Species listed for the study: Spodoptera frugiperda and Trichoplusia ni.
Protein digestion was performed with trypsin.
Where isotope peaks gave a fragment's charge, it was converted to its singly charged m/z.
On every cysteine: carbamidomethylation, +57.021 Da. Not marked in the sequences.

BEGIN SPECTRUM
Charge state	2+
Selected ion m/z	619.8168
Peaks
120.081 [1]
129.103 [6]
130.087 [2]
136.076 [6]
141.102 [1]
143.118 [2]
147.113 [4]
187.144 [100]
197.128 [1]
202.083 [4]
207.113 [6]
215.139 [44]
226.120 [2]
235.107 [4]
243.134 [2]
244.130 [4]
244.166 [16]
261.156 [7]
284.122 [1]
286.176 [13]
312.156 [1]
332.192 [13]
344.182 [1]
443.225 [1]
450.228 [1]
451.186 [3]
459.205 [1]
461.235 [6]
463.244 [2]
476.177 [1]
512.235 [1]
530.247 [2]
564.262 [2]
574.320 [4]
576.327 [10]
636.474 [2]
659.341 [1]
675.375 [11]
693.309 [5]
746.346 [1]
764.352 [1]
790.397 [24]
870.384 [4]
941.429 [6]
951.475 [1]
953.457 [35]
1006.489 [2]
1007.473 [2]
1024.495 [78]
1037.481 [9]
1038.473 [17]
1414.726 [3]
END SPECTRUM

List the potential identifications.
TLAYDTLEANK
ID confidence: very strong, 99%

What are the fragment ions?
[(187.144, "a2"), (1024.495, "y9"), (215.139, "b2"), (953.457, "y8"), (790.397, "y7"), (286.176, "b3"), (332.192, "y3"), (261.156, "y2"), (129.103, "y1-18"), (461.235, "y4"), (136.076, "immonium Y"), (207.113, "internal AY-28"), (235.107, "internal AY"), (244.130, "y2-17"), (147.113, "y1"), (574.320, "y5"), (451.186, "internal AYDT"), (564.262, "b5"), (243.134, "internal LE"), (130.087, "y1-17"), (1007.473, "y9-17"), (1006.489, "y9-18"), (197.128, "b2-18"), (344.182, "internal TLE"), (443.225, "y4-18")]

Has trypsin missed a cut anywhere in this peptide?
None were missed.

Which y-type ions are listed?
y1, y2, y3, y4, y5, y7, y8 and y9.

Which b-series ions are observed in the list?
b2, b3 and b5.